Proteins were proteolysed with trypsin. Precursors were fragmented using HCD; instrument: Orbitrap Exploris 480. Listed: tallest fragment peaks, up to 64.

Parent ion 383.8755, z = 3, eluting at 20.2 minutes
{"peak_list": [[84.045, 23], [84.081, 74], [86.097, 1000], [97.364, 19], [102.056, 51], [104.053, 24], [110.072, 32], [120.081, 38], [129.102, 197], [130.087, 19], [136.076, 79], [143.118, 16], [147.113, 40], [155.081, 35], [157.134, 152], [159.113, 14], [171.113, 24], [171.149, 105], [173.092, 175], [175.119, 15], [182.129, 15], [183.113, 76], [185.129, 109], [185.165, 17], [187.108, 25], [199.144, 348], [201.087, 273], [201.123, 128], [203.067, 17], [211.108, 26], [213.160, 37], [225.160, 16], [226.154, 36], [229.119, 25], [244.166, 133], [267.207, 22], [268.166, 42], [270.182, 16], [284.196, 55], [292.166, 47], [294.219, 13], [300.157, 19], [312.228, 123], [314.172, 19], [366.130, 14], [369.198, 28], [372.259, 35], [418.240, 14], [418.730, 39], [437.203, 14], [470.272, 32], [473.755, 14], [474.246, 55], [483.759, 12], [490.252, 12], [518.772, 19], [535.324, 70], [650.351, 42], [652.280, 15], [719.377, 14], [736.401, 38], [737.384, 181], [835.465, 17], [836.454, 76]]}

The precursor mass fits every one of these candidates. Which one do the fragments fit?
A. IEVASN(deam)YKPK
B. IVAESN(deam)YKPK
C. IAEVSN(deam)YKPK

C = IAEVSN(deam)YKPK.

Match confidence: 99%
Identified fragments:
| m/z | ion |
|---|---|
| 147.11 | y1 |
| 244.17 | y2 |
| 372.26 | y3 |
| 535.32 | y4 |
| 268.17 | y4++ |
| 650.35 | y5 |
| 737.38 | y6 |
| 369.20 | y6++ |
| 836.45 | y7 |
| 418.73 | y7++ |
| 518.77 | y9++ |
| 185.13 | b2 |
| 314.17 | b3 |
| 129.10 | y1-H2O |
| 130.09 | y1-NH3 |
| 226.15 | y2-H2O |
| 719.38 | y6-H2O |
| 474.25 | y8-H2O++ |
| 157.13 | a2 |
| 159.11 | internal VS-CO |
| 173.09 | internal AE-CO |
| 187.11 | internal VS |
| 201.09 | internal AE |
| 201.12 | internal EV-CO |
| 203.07 | internal SN(deam) |
| 211.11 | internal EV-H2O |
| 229.12 | internal EV |
| 292.17 | internal YK |
| 300.16 | internal AEV |
| 366.13 | internal SN(deam)Y |
| 84.05 | imm. E-H2O |
| 84.08 | imm. K-NH3 |
| 86.10 | imm. L/I |
| 102.06 | imm. E |
| 136.08 | imm. Y |